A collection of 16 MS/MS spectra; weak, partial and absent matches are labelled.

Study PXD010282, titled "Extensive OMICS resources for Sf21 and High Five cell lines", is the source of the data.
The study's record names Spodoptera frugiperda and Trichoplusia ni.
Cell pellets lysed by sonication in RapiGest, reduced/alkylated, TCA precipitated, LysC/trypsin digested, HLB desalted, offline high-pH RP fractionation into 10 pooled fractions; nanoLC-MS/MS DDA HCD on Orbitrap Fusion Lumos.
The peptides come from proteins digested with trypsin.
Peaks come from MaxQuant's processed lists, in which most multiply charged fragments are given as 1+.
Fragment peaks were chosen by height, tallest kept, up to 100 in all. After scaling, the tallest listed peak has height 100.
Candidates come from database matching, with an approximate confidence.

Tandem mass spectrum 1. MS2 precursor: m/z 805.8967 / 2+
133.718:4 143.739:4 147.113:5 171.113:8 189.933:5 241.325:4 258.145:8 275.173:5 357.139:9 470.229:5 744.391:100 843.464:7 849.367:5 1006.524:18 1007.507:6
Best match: TPSGNFYVPSGDIQK selected as M+1
Assignment confidence: 0.90
Ions assigned: {"y1": 147.113, "a2": 171.113, "a3": 258.145, "y2": 275.173, "PSGD internal": 357.139, "PSGDI internal": 470.229, "y7": 744.391, "y8": 843.464, "y9": 1006.524}

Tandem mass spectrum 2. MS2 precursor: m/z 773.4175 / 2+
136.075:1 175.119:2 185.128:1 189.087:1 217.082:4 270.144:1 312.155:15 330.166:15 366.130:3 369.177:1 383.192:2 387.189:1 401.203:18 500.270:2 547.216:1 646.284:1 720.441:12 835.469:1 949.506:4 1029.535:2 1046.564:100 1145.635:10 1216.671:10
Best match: DTIAVPNN(deam)GYVIIR
Assignment confidence: 0.99
Ions assigned: {"imm Y": 136.075, "y1": 175.119, "IA internal": 185.128, "a2": 189.087, "b2": 217.082, "b3-H2O": 312.155, "b3": 330.166, "b4-H2O": 383.192, "b4": 401.203, "b5": 500.270, "PNN(deam)GY internal": 547.216, "PNN(deam)GYV internal": 646.284, "y6": 720.441, "y7": 835.469, "y8": 949.506, "y9-NH3": 1029.535, "y9": 1046.564, "y10": 1145.635, "y11": 1216.671}

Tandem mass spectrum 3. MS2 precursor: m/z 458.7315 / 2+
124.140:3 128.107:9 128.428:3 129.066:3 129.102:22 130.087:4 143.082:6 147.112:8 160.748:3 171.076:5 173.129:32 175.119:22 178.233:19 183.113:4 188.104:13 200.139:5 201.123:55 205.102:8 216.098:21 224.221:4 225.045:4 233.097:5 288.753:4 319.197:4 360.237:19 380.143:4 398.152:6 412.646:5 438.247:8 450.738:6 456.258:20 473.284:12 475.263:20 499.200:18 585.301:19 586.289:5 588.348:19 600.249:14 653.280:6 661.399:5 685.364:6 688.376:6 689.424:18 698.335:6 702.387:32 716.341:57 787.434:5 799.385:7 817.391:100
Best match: VTMEHTAK
Assignment confidence: 0.99
Ions assigned: {"y1-H2O": 129.102, "y1-NH3": 130.087, "y1": 147.112, "a2": 173.129, "b2-H2O": 183.113, "y2-H2O": 200.139, "b2": 201.123, "TM-CO internal": 205.102, "TM internal": 233.097, "y3": 319.197, "MEH internal": 398.152, "y4-H2O": 438.247, "y4": 456.258, "TMEH internal": 499.200, "y5": 585.301, "y6-H2O": 698.335, "y6": 716.341, "y7-H2O": 799.385, "y7": 817.391}

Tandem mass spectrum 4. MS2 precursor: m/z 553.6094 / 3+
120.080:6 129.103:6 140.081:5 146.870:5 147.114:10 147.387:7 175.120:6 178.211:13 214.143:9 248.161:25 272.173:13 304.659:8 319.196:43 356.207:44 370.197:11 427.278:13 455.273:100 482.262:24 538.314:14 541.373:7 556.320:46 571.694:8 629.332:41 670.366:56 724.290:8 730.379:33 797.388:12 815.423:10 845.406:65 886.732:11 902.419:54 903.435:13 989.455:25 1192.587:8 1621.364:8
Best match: RQAVTNSGN(deam)TFYATK
Assignment confidence: 0.98
Ions assigned: {"imm F": 120.080, "y1-H2O": 129.103, "y1": 147.114, "y2": 248.161, "y3": 319.196, "b3": 356.207, "b7-H2O^2": 370.197, "a4": 427.278, "b4": 455.273, "y4": 482.262, "b5-H2O": 538.314, "b5": 556.320, "y5": 629.332, "b6": 670.366, "y6": 730.379, "b8-NH3": 797.388, "y7": 845.406, "y8": 902.419, "y9": 989.455}

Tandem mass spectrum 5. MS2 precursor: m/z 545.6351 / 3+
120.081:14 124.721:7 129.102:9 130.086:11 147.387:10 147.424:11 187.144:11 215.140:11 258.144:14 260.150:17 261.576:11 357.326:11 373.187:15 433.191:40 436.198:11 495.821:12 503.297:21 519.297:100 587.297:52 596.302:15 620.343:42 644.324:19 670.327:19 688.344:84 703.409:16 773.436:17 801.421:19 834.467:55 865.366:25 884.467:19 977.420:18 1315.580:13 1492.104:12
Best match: IRW(ox)DTITLTPFQK
Assignment confidence: 0.40
Ions assigned: {"imm F": 120.081, "y1-H2O": 129.102, "y1-NH3": 130.086, "TI-CO internal": 187.144, "TI internal": 215.140, "y2-NH3": 258.144, "y4^2": 260.150, "PFQ internal": 373.187, "y4": 519.297, "b4": 587.297, "y5": 620.343, "b5-H2O": 670.327, "b5": 688.344, "a6": 773.436, "b6": 801.421, "y7": 834.467, "b7-H2O": 884.467}

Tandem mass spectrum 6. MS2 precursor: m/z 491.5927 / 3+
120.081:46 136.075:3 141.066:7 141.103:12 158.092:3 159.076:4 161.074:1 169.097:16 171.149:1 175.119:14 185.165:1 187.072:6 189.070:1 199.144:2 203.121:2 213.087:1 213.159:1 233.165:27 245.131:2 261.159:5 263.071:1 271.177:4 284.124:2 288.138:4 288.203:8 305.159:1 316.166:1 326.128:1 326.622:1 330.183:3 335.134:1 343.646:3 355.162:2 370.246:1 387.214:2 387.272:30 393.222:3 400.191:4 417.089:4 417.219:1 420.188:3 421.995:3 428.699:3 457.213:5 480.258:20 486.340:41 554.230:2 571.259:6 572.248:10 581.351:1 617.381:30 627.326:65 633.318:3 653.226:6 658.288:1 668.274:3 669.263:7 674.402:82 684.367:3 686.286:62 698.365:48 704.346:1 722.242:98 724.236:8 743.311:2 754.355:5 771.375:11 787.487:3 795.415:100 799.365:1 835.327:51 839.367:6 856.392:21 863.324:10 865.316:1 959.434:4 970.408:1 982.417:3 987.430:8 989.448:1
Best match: DGQRNN(deam)IGMVVIR
Assignment confidence: 0.70
Other candidates: DGQRN(deam)NIGMVVIR [0.25]
Same sequence; the site is what is uncertain.
Ions assigned (best match): {"y1-NH3": 158.092, "y1": 175.119, "y2-NH3": 271.177, "GMV internal": 288.138, "y2": 288.203, "MVV internal": 330.183, "b6-NH3^2": 335.134, "b6^2": 343.646, "y3-NH3": 370.246, "y3": 387.272, "b7^2": 400.191, "b8-NH3^2": 420.188, "b8^2": 428.699, "b4": 457.213, "y4": 486.340, "b5-NH3": 554.230, "b5": 571.259, "y5": 617.381, "a6": 658.288, "b6-H2O": 668.274, "b6-NH3": 669.263, "y6": 674.402, "b6": 686.286, "a7": 771.375, "y7": 787.487, "b7": 799.365, "b8-NH3": 839.367, "b8": 856.392, "a9": 959.434, "b9-NH3": 970.408, "b9": 987.430}

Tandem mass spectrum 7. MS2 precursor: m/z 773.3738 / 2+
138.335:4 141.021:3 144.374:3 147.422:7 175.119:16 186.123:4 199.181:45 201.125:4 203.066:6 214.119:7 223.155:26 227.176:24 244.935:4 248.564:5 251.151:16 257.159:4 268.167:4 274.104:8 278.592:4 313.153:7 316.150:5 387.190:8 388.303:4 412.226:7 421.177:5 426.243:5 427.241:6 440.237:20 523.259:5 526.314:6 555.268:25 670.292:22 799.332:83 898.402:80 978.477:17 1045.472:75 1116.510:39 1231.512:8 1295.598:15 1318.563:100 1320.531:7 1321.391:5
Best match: LLSDAFVEDDQHR selected as M+1
Assignment confidence: 0.99
Ions assigned: {"y1": 175.119, "a2": 199.181, "LS internal": 201.125, "SD internal": 203.066, "b2": 227.176, "SDA internal": 274.104, "LSD internal": 316.150, "LSDA internal": 387.190, "y3": 440.237, "y4": 555.268, "y5": 670.292, "y6": 799.332, "y7": 898.402, "y8": 1045.472, "y9": 1116.510, "y11": 1318.563}

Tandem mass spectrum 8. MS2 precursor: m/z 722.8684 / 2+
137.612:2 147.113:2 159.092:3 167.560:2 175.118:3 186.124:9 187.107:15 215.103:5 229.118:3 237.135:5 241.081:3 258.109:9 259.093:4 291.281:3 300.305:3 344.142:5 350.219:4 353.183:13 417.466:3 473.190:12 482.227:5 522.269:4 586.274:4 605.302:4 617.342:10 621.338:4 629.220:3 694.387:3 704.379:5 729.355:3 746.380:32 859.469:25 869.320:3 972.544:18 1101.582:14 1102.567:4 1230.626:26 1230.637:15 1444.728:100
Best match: (fo)-SVEELIEQGREK
Assignment confidence: 0.85
Ions assigned: {"y1": 147.113, "a2": 187.107, "b2": 215.103, "VE internal": 229.118, "EE-H2O internal": 241.081, "EQ internal": 258.109, "EE internal": 259.093, "b3": 344.142, "b4": 473.190, "b5": 586.274, "y5": 617.342, "y6-NH3": 729.355, "y6": 746.380, "y7": 859.469, "y8": 972.544, "y9": 1101.582, "y10": 1230.637, "precursor": 1444.728}

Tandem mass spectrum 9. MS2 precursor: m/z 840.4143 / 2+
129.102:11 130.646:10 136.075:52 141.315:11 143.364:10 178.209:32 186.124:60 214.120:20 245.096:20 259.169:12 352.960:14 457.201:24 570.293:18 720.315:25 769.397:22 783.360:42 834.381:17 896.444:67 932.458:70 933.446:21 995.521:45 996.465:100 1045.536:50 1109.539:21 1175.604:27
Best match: NVQDLIYISHSM(ox)SR selected as M+1
Assignment confidence: 0.85
Ions assigned: {"imm Y": 136.075, "a2": 186.124, "b2": 214.120, "b5": 570.293, "y6": 720.315, "y7-CH4SO": 769.397, "y8": 996.465, "y9": 1109.539}

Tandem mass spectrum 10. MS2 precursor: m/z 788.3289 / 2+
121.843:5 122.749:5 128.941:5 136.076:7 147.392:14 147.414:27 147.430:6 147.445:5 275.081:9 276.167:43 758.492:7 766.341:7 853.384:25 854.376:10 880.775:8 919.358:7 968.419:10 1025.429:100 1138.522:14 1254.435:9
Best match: YGGC(cam)LGN(deam)SNNFDTR
Assignment confidence: 0.85
Ions assigned: {"imm Y": 136.076, "GGC(cam) internal": 275.081, "y2": 276.167, "y6": 766.341, "y7": 853.384, "y8": 968.419, "y9": 1025.429, "y10": 1138.522}

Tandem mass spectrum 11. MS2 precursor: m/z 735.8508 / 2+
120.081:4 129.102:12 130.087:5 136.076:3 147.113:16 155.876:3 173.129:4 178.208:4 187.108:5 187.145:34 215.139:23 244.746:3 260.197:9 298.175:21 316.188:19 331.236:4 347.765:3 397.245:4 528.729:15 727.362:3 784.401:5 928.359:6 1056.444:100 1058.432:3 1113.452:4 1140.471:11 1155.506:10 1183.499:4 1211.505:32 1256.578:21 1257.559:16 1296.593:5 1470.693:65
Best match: TLTVPC(cam)MDAEALK plus a sodium ion in place of a proton (+21.982 Da), site not determined
Assignment confidence: 0.90
Ions assigned: {"y1-H2O": 129.102, "y1-NH3": 130.087, "y1": 147.113, "a2": 187.145, "b2": 215.139, "y2": 260.197, "b3-H2O": 298.175, "b3": 316.188, "y3": 331.236, "b4-H2O": 397.245, "y9^2": 528.729, "y9": 1056.444, "b10": 1140.471, "y10": 1155.506, "b11": 1211.505, "y11": 1256.578, "precursor": 1470.693}

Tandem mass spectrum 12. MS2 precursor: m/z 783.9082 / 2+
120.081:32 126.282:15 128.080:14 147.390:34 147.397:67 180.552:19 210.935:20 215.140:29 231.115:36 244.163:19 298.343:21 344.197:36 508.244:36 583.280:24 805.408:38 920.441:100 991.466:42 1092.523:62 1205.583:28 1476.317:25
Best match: FTLLTAN(deam)SPITEMK
Assignment confidence: 0.90
Ions assigned: {"imm F": 120.081, "TL internal": 215.140, "b2-H2O": 231.115, "b3-H2O": 344.197, "y4": 508.244, "y7": 805.408, "y8": 920.441, "y9": 991.466, "y10": 1092.523}

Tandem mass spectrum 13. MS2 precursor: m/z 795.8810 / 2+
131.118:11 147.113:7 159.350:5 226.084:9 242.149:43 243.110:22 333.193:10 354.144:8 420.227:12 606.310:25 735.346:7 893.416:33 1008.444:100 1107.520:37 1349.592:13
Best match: LQNQVN(deam)GTEWSWK
Assignment confidence: 0.99
Ions assigned: {"y1": 147.113, "b2": 242.149, "QN internal": 243.110, "y2": 333.193, "y3": 420.227, "y4": 606.310, "y5": 735.346, "y7": 893.416, "y8": 1008.444, "y9": 1107.520, "y11": 1349.592}

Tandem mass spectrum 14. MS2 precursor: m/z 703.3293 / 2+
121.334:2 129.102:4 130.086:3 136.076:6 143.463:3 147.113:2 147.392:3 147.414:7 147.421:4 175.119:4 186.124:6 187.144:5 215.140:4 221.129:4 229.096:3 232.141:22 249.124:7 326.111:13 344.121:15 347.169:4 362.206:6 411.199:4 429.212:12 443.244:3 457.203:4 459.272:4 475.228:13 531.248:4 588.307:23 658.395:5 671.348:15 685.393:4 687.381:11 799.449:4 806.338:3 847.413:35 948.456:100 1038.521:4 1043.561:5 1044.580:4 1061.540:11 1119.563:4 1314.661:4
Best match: DGGGGITC(cam)VLQDGR selected as M+1
Assignment confidence: 0.99
Ions assigned: {"y1": 175.119, "IT-CO internal": 187.144, "IT internal": 215.140, "GGGG internal": 229.096, "y2": 232.141, "b5-H2O": 326.111, "b5": 344.121, "y3": 347.169, "a6": 429.212, "b6": 457.203, "y4": 475.228, "y5": 588.307, "y6": 687.381, "y7": 847.413, "y8": 948.456, "y9": 1061.540}

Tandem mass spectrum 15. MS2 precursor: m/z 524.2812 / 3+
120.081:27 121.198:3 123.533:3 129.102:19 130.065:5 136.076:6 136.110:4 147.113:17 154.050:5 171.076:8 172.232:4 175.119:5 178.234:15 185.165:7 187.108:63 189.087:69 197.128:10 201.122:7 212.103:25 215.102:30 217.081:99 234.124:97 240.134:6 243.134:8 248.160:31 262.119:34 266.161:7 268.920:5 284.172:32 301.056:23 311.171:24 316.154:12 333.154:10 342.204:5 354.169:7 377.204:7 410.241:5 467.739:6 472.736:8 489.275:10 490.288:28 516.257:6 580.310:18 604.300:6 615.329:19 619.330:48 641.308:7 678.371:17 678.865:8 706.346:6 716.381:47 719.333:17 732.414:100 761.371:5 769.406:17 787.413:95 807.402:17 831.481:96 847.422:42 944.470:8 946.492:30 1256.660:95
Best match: DVVPNVVKDDSVQR selected as M+1
Assignment confidence: 0.99
Ions assigned: {"y1": 175.119, "a2": 187.108, "b2": 215.102, "VPN internal": 311.171, "VVPN internal": 410.241, "y4": 489.275, "y10^2": 580.310, "y5": 604.300, "y12^2": 678.371, "y6": 719.333, "y7": 847.422, "y8": 946.492, "y11": 1256.660}

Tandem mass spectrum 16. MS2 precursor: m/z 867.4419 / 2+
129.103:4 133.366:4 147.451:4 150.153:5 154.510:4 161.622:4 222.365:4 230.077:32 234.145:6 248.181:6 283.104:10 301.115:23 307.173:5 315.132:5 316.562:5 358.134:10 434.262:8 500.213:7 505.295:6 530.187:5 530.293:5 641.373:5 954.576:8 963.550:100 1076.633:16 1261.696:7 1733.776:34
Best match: (carb)-DAAGDGQIPTLFASISK
Assignment confidence: 0.85
Ions assigned: {"y1-H2O": 129.103, "b2": 230.077, "y2": 234.145, "b3-H2O": 283.104, "b3": 301.115, "b4": 358.134, "y4": 434.262, "y5": 505.295, "b6": 530.187, "PTLFA internal": 530.293, "y9": 963.550, "y10": 1076.633, "y12": 1261.696}